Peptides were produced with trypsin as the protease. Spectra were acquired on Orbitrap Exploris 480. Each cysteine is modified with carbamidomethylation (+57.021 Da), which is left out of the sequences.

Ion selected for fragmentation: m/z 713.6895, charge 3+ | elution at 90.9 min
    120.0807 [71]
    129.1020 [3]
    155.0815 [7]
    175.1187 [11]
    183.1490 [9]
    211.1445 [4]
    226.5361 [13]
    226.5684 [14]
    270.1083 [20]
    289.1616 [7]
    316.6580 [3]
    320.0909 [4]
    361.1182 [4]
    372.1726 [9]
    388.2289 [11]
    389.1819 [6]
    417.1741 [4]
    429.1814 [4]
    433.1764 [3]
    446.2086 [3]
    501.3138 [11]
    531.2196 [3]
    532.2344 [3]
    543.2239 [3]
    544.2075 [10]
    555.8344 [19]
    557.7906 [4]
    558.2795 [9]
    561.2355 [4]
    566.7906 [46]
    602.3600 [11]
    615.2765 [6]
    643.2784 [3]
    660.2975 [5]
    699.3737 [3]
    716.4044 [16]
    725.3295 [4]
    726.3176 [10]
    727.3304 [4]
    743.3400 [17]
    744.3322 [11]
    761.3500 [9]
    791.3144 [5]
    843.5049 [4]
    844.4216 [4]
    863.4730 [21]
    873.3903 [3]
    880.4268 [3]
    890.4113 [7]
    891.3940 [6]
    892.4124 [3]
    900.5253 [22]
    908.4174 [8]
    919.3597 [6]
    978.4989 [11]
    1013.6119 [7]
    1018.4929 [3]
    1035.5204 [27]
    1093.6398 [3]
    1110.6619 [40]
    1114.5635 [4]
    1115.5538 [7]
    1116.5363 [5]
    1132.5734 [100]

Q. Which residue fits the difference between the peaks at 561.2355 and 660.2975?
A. Gap: 99.0620 | Match: valine (V) | Residue mass: 99.0684

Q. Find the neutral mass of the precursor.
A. The neutral mass is 2138.047 Da, from (m/z − 1.00728) × 3.

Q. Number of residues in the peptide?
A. Number of residues: 19.

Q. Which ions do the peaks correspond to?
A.
m/z 175.1187: y1
m/z 289.1616: y2
m/z 388.2289: y3
m/z 501.3138: y4
m/z 602.3600: y5
m/z 716.4044: y6
m/z 863.4730: y7
m/z 978.4989: y8
m/z 1035.5204: y9
m/z 1132.5734: y10
m/z 566.7906: y10^2
m/z 446.2086: b4
m/z 561.2355: b5
m/z 660.2975: b6
m/z 761.3500: b7
m/z 908.4174: b8
m/z 699.3737: y6-NH3
m/z 1018.4929: y9-NH3
m/z 1114.5635: y10-H2O
m/z 1115.5538: y10-NH3
m/z 557.7906: y10-H2O^2
m/z 558.2795: y10-NH3^2
m/z 429.1814: b4-NH3
m/z 543.2239: b5-H2O
m/z 544.2075: b5-NH3
m/z 643.2784: b6-NH3
m/z 743.3400: b7-H2O
m/z 844.4216: b8-CH4SO
m/z 890.4113: b8-H2O
m/z 891.3940: b8-NH3
m/z 880.4268: a8
m/z 155.0815: internal-PG
m/z 270.1083: internal-PGD
m/z 320.0909: internal-GM[+15.9949]D
m/z 417.1741: internal-PGDF
m/z 433.1764: internal-LGM[+15.9949]D
m/z 531.2196: internal-PGDFN
m/z 120.0807: F immonium

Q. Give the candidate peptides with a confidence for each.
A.
  QLGM[+15.9949]DVTFVPGDFNTLVNR, 99%

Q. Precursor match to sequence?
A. We calculate m/z 713.6895, so the error is 0.0 ppm.

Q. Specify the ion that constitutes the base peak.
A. The peak at m/z 1132.5734 is assigned to y10, which represents the last 10 residues (PGDFNTLVNR), charge 1+.

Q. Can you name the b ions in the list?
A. b4, b5, b6, b7 and b8.

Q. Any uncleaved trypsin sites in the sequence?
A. Zero.